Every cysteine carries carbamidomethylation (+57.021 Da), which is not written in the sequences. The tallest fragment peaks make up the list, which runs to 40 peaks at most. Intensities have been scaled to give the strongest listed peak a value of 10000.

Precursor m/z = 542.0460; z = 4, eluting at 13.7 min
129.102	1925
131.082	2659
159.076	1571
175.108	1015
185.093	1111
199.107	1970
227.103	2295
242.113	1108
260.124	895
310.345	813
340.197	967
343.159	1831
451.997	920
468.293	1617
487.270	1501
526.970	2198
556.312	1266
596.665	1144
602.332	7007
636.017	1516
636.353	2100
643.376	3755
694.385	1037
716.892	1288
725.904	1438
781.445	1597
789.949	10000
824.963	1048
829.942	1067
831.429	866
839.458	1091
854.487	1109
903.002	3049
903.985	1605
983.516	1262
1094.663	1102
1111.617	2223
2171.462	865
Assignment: SATTPEPNKKPENKPAEAKK
Confidence: 90%
Other possibilities: n/a
PTMs: none | Theoretical neutral mass: 2164.1488 Da | Share of listed intensity explained: 75% | Backbone bonds with an ion: 7 of 19 | Source protein: Gamma-aminobutyric acid receptor subunit alpha-2 (Gabra2, P23576)
Fragment assignments:
y1-H2O	129.102
a2	131.082
b2	159.076
internal TP	199.107
internal PE	227.103
b3-H2O	242.113
b3	260.124
internal PNK	340.197
b4-H2O	343.159
internal PNKK	468.293
y14+++	526.970
y10++	556.312
y16+++	602.332
y17+++	636.017
y17+++ isotope	636.353
y6	643.376
internal PEPNKK	694.385
y14-NH3++	781.445
y14++	789.949
y15++	854.487
y16++	903.002
y10	1111.617

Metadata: organism=Rattus norvegicus. The peptides come from proteins digested with trypsin. Mass spectrometer Orbitrap Exploris 480, fragmentation HCD.